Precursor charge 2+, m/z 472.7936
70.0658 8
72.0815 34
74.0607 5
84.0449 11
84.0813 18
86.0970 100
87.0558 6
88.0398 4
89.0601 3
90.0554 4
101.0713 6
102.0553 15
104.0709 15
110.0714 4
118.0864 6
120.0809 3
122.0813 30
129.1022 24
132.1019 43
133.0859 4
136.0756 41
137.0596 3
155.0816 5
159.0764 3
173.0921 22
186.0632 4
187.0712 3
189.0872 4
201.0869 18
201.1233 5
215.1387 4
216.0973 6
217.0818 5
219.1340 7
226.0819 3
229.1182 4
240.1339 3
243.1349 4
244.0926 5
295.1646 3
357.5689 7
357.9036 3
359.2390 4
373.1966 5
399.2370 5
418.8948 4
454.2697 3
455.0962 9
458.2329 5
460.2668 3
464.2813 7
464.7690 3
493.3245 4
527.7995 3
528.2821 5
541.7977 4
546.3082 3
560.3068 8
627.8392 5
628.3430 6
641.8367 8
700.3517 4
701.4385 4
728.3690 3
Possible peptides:
1) KEKLINSL (about even, 40%)
Fragment annotation: 132.1019 y1 | 219.1340 y2 | 201.1233 y2-H2O | 240.1339 b2-H2O | 464.2813 precursor-NH3++ | 84.0449 imm(E-H2O) | 84.0813 imm(K-NH3) | 86.0970 imm(L/I) | 87.0558 imm(N) | 102.0553 imm(E)

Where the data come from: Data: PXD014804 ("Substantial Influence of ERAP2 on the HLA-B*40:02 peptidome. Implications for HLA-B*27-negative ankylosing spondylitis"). The sample material stems from Homo sapiens. The sample: strain: HMy2.C1R transfected with HLA-B*40:02; material: B lymphoblastoid cells; extract: HLA class I-bound peptides (W6/32 immunoaffinity, acid elution). The experiment did not involve protease digestion of the sample. Fragmentation: HCD; instrument: Q Exactive.